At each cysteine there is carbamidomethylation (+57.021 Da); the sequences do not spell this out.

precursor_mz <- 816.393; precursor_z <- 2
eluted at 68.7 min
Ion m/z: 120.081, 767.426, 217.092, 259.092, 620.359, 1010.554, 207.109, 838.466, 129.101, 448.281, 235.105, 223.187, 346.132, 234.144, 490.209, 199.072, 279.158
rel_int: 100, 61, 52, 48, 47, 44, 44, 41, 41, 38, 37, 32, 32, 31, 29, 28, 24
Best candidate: FSEEETAAFATTLSK
Estimated probability: 0.99
PTMs: none | Elemental formula: C72H110N16O27 | Matched intensity: 73% | From protein: Aspartyl/glutamyl-tRNA(Asn/Gln) amidotransferase subunit C (gatC, Q04M40) | Position in protein: 19-33 | Organism: Streptococcus pneumoniae
Identified fragments:
- 120.081: immonium F
- 129.101: y1-H2O
- 207.109: a2
- 234.144: y2
- 235.105: b2
- 259.092: internal-EE
- 448.281: y4
- 620.359: y6
- 767.426: y7
- 838.466: y8
- 1010.554: y10

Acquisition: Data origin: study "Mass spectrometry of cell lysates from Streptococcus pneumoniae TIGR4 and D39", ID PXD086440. Species in the dataset: Streptococcus pneumoniae TIGR4 and Streptococcus pneumoniae D39. Digestion was done with trypsin. Spectrometer: Q Exactive HF.